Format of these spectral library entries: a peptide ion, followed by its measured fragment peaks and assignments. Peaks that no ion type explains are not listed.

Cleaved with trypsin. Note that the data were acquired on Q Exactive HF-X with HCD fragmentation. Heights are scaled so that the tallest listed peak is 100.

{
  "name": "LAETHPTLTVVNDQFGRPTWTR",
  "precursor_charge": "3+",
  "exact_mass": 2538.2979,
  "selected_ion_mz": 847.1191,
  "peak_list": [[110.073,8.93,"Imm-H"],[157.136,3.49,"a(2)+"],[175.121,4.12,"y(1)+"],[185.131,6.05,"b(2)+"],[211.122,1.89,"int(TH-CO)"],[215.142,1.09,"int(TL)"],[231.101,1.03,"int(ET)"],[235.123,2.57,"int(HP)"],[239.117,6.68,"int(TH)"],[314.174,3.68,"b(3)+"],[350.151,1.22,"int(ETH-H2O)"],[368.161,2.38,"int(ETH)"],[397.214,1.93,"b(4)-H2O+"],[415.224,3.04,"b(4)+"],[439.197,1.62,"int(AETH)"],[524.290,21.21,"a(5)+"],[534.274,11.18,"b(5)-H2O+"],[552.285,23.69,"b(5)+"],[574.809,11.35,"y(9)++"],[660.353,2.85,"y(5)+"],[738.880,1.46,"y(12)++"],[742.732,3.87,"y(19)+++"],[785.742,4.13,"y(20)+++"],[788.415,1.65,"y(13)++"],[809.424,5.84,"y(21)+++"],[838.941,4.92,"y(14)++"],[841.117,6.57,"precursor-H2O+++"],[841.449,11.49,"precursor-NH3+++"],[856.455,1.52,"y(7)-NH3+"],[895.482,2.81,"y(15)++"],[946.006,5.49,"y(16)++"],[985.528,2.76,"y(17)-H2O++"],[986.027,5.57,"y(17)-NH3++"],[994.535,100.00,"y(17)++"],[1054.555,1.06,"y(18)-NH3++"],[1063.065,9.33,"y(18)++"],[1113.598,3.51,"y(19)++"],[1148.619,1.71,"y(9)+"],[1391.741,1.85,"b(13)+"]]
}
Probability correct: 99%

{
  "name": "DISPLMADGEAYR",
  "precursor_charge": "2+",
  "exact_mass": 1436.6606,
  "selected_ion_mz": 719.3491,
  "peak_list": [[102.057,2.73,"Imm-E"],[104.055,6.25,"Imm-M"],[157.099,10.35,"int(SP-CO)"],[175.122,9.03,"y(1)+"],[183.152,44.04,"int(PL-CO)"],[185.095,16.55,"int(SP)"],[201.126,89.65,"a(2)+"],[211.110,3.57,"b(2)-H2O+"],[211.147,44.41,"int(PL)"],[217.139,5.29,"int(LM-CO)"],[229.121,57.37,"b(2)+"],[244.097,15.59,"int(ADG)"],[245.135,3.75,"int(LM)"],[280.169,7.25,"int(ISP-H2O)"],[298.143,4.24,"b(3)-H2O+"],[298.180,24.76,"int(ISP)"],[316.155,18.64,"b(3)+"],[338.188,3.94,"y(2)+"],[342.188,13.57,"int(PLM)"],[373.139,5.13,"int(ADGE)"],[392.200,11.24,"y(3)-NH3+"],[395.196,5.39,"b(4)-H2O+"],[409.226,10.89,"y(3)+"],[429.224,6.38,"int(SPLM)"],[498.299,2.91,"a(5)+"],[526.289,3.96,"b(5)+"],[528.253,4.47,"int(PLMAD)"],[538.271,3.18,"y(4)+"],[561.774,78.42,"y(10)++"],[595.291,46.97,"y(5)+"],[596.783,2.80,"y(11)-NH3++"],[710.320,40.36,"y(6)+"],[781.358,85.55,"y(7)+"],[912.400,100.00,"y(8)+"],[1025.485,31.62,"y(9)+"],[1122.539,69.58,"y(10)+"],[1209.568,33.67,"y(11)+"]]
}
Probability correct: 99%

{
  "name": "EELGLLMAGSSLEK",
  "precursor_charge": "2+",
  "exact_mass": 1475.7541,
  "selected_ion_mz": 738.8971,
  "peak_list": [[102.057,32.37,"a(1)+"],[104.055,36.79,"Imm-M"],[129.104,63.88,"y(1)-H2O+"],[130.088,11.47,"y(1)-NH3+"],[147.115,30.96,"y(1)+"],[231.100,17.05,"a(2)+"],[241.085,17.48,"b(2)-H2O+"],[259.095,57.52,"b(2)+"],[354.171,30.59,"b(3)-H2O+"],[372.179,11.36,"b(3)+"],[411.193,44.41,"b(4)-H2O+"],[429.204,17.61,"b(4)+"],[524.274,19.13,"b(5)-H2O+"],[620.334,43.00,"y(6)+"],[691.371,55.16,"y(7)+"],[822.416,95.21,"y(8)+"],[935.501,100.00,"y(9)+"],[1048.590,15.83,"y(10)+"],[1105.610,37.47,"y(11)+"],[1218.684,13.11,"y(12)+"]]
}
Probability correct: 99%